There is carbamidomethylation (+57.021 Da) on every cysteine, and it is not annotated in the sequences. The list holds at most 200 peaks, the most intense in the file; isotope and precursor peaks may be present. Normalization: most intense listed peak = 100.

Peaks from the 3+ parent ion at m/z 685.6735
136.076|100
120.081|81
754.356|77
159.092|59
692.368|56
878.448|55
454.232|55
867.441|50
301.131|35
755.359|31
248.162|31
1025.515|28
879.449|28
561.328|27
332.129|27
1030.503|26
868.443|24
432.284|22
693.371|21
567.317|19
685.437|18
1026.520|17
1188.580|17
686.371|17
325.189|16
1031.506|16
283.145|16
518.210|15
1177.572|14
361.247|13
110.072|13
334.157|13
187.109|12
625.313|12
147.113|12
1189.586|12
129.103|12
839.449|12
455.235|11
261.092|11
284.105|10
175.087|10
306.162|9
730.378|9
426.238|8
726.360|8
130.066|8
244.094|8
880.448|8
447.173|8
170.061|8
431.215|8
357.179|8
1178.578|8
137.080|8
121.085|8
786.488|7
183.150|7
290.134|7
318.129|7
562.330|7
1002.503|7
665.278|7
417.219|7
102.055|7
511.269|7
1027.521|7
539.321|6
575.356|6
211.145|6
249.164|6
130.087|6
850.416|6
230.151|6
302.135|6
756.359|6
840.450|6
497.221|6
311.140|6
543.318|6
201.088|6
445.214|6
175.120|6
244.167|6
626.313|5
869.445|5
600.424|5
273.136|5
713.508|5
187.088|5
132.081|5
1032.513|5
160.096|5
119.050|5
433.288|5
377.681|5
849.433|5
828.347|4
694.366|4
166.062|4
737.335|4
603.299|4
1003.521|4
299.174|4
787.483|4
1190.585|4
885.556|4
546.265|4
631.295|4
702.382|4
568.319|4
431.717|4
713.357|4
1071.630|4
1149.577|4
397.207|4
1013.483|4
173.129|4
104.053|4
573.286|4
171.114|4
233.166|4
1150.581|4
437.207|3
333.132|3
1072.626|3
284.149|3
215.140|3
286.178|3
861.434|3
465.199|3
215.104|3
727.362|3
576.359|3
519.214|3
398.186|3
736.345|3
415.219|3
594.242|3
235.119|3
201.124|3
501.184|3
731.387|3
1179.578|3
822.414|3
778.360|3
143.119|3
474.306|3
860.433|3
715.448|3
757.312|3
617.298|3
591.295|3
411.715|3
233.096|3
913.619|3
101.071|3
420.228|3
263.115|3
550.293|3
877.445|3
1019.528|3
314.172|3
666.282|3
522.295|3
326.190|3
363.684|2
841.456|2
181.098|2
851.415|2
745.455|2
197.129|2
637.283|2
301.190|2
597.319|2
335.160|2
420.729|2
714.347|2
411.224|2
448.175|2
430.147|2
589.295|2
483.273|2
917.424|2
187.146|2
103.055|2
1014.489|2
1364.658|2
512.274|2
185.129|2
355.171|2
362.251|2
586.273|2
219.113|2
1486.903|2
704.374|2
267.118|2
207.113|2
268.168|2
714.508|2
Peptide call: YHPLNEIYFWMEAITK, very strong
PTMs: none | Theoretical neutral mass: 2053.9972 Da | Mass error: +0.7 ppm | Backbone bonds with an ion: 14 of 15 | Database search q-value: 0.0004 | Source protein: Carboxypeptidase B2 (CPB2, A0A6J2CNQ7) | Taxon: Zalophus californianus | Order not shown by the fragments: Y1-H2
Fragment assignments:
  147.113 y1
  248.162 y2
  361.247 y3
  432.284 y4
  561.328 y5
  692.368 y6
  878.448 y7
  1025.515 y8
  1188.580 y9
  301.131 b2
  398.186 b3
  511.269 b4
  625.313 b5
  754.356 b6
  377.681 b6^2
  867.441 b7
  1030.503 b8
  1177.572 b9
  589.295 b9^2
  129.103 y1-H2O
  130.087 y1-NH3
  230.151 y2-H2O
  543.318 y5-H2O
  860.433 y7-H2O
  431.215 y7-NH3^2
  736.345 b6-H2O
  737.335 b6-NH3
  849.433 b7-H2O
  850.416 b7-NH3
  1013.483 b8-NH3
  273.136 a2
  483.273 a4
  597.319 a5
  726.360 a6
  839.449 a7
  1149.577 a9
  183.150 internal-PL-CO
  185.129 internal-AI
  187.146 internal-IT-CO
  197.129 internal-IT-H2O
  201.088 internal-EA
  211.145 internal-PL
  215.140 internal-IT
  233.096 internal-ME-CO
  235.119 internal-HP
  244.094 internal-NE
  261.092 internal-ME
  268.168 internal-AIT-H2O
  283.145 internal-YF-CO
  286.178 internal-AIT
  290.134 internal-WM-CO
  306.162 internal-FW-CO
  311.140 internal-YF
  314.172 internal-EAI
  318.129 internal-WM
  325.189 internal-PLN
  332.129 internal-MEA
  334.157 internal-FW
  357.179 internal-LNE
  415.219 internal-EAIT
  445.214 internal-MEAI
  447.173 internal-WME
  454.232 internal-PLNE
  465.199 internal-FWM
  497.221 internal-YFW
  518.210 internal-WMEA
  567.317 internal-PLNEI
  594.242 internal-FWME
  730.378 internal-PLNEIY
  102.055 Imm-E
  104.053 Imm-M
  110.072 Imm-H
  120.081 Imm-F
  136.076 Imm-Y
  159.092 Imm-W
  121.085 Imm-F iso1
  137.080 Imm-Y iso1
  160.096 Imm-W iso1
  249.164 y2 iso1
  284.149 internal-YF-CO iso1
  302.135 b2 iso1
  326.190 internal-PLN iso1
  333.132 internal-MEA iso1
  335.160 internal-FW iso1
  362.251 y3 iso1
  431.717 y7-NH3^2 iso1
  433.288 y4 iso1
  448.175 internal-WME iso1
  455.235 internal-PLNE iso1
  512.274 b4 iso1
  519.214 internal-WMEA iso1
  562.330 y5 iso1
  568.319 internal-PLNEI iso1
  626.313 b5 iso1
  693.371 y6 iso1
  727.362 a6 iso1
  731.387 internal-PLNEIY iso1
  755.359 b6 iso1
  756.359 b6 iso2
  840.450 a7 iso1
  841.456 a7 iso2
  851.415 b7-NH3 iso1
  868.443 b7 iso1
  869.445 b7 iso2
  879.449 y7 iso1
  880.448 y7 iso2
  1014.489 b8-NH3 iso1
  1026.520 y8 iso1
  1027.521 y8 iso2
  1031.506 b8 iso1
  1032.513 b8 iso2
  1150.581 a9 iso1
  1178.578 b9 iso1
  1179.578 b9 iso2
  1189.586 y9 iso1
  1190.585 y9 iso2

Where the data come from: In terms of species, the sample is from Zalophus californianus. The sample: material: plasma, undepleted. Protease used: trypsin. Instrument of acquisition: Orbitrap Fusion Lumos.